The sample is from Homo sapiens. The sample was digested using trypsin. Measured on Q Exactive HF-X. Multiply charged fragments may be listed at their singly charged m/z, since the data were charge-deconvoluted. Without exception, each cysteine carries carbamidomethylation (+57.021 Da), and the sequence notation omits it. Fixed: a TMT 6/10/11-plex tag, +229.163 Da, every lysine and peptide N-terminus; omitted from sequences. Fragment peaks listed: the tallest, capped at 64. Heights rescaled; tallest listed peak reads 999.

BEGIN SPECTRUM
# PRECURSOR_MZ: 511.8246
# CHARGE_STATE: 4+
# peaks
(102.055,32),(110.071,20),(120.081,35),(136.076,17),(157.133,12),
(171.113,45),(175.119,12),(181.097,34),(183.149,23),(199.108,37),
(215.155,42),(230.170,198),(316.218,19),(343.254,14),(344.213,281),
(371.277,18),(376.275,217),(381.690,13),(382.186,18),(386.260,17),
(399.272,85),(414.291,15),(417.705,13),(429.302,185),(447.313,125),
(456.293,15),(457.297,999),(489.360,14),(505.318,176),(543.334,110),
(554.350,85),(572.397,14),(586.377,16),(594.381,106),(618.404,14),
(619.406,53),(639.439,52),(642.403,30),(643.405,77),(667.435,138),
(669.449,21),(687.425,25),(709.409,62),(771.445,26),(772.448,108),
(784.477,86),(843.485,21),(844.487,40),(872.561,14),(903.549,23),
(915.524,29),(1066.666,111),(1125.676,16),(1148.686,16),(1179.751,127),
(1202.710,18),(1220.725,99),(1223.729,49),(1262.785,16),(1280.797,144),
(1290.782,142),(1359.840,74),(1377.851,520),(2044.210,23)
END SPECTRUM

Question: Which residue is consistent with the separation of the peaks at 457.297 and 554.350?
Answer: Difference 97.053, in line with proline (P) (residue mass 97.053).

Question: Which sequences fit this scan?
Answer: NIPIPTLKDFAK [99%]

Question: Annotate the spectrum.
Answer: 120.081 is Imm-F; 171.113 is internal PT-CO; 181.097 is internal PT-H2O; 199.108 is internal PT; 230.170 is intact tag; 316.218 is a1; 344.213 is b1; 376.275 is y1; 429.302 is a2; 447.313 is y2; 457.297 is b2; 554.350 is b3; 572.397 is internal TLK; 586.377 is internal LKD; 594.381 is y3; 639.439 is a4; 667.435 is b4; 669.449 is internal PTLK; 687.425 is internal TLKD; 709.409 is y4; 784.477 is internal PTLKD; 1066.666 is y5; 1179.751 is y6; 1262.785 is y7-H2O; 1280.797 is y7; 1359.840 is y8-H2O; 1377.851 is y8

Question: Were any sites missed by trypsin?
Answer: The count is 1, after K8.